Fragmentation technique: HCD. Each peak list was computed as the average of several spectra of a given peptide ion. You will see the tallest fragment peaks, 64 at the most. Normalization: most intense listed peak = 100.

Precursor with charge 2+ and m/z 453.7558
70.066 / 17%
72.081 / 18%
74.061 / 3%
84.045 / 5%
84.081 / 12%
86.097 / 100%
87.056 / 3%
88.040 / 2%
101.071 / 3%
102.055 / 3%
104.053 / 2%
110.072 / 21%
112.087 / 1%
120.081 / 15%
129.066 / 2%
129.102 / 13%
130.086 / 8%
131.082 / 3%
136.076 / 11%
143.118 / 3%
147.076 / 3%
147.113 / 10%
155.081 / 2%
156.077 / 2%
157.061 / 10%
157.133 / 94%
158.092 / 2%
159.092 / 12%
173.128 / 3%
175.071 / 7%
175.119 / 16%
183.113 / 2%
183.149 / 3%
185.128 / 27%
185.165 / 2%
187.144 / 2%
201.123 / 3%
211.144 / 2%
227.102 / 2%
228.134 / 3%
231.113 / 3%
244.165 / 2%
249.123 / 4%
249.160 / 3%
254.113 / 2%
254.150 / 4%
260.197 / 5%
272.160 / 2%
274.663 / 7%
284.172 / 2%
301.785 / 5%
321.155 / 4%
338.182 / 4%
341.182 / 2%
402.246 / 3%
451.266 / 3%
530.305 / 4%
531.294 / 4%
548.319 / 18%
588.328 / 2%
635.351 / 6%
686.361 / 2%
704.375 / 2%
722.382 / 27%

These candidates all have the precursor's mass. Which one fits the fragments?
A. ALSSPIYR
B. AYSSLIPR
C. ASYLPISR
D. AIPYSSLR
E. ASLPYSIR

A. Matching the b and y ions to the spectrum gives 9 for A, 2 for B, 1 for C, 3 for D and 3 for E.

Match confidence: very strong
Marked peaks: [(175.119, "y1"), (338.182, "y2"), (451.266, "y3"), (548.319, "y4"), (274.663, "y4 2+"), (635.351, "y5"), (722.382, "y6"), (185.128, "b2"), (272.160, "b3"), (158.092, "y1-NH3"), (321.155, "y2-NH3"), (530.305, "y4-H2O"), (531.294, "y4-NH3"), (704.375, "y6-H2O"), (254.150, "b3-H2O"), (341.182, "b4-H2O"), (157.133, "a2"), (244.165, "a3"), (147.076, "internal SS-CO"), (157.061, "internal SS-H2O"), (173.128, "internal LS-CO"), (175.071, "internal SS"), (183.113, "internal LS-H2O"), (183.149, "internal PI-CO"), (201.123, "internal LS"), (211.144, "internal PI"), (70.066, "imm. P"), (86.097, "imm. L/I"), (112.087, "imm. R-NH3"), (136.076, "imm. Y")]